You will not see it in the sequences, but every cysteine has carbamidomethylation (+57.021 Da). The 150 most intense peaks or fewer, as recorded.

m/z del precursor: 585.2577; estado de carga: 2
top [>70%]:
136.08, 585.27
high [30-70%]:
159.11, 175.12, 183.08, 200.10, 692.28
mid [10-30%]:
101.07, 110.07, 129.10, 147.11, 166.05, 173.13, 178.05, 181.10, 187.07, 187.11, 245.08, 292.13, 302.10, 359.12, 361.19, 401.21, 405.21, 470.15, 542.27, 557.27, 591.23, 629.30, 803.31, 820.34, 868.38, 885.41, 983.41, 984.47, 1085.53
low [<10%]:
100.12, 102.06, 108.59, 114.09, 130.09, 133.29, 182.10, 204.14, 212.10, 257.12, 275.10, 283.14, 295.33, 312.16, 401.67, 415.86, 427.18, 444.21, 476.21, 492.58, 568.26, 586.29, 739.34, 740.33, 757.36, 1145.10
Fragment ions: [(175.12, "y1"), (361.19, "y3"), (476.21, "y4"), (591.23, "y5"), (692.28, "y6"), (820.34, "y7"), (983.41, "y8"), (187.11, "b2"), (803.31, "y7-NH3"), (401.67, "y7-H2O^2"), (159.11, "a2"), (187.07, "int. DA"), (292.13, "int. YQ"), (302.10, "int. DDA"), (101.07, "immonium Q"), (136.08, "immonium Y")]
First choice: SVYQTDDADR 0.99
Calculated monoisotopic mass: 1168.4996 Da | Explained intensity: 43% | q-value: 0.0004 | Observed mass: 1168.501 Da | Residues the ladder does not order: S1-V2, A8-D9

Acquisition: Proteins were digested with trypsin. The mass spectrometer used for acquisition was Orbitrap Fusion. Charge deconvolution was applied to those fragments whose charge was readable.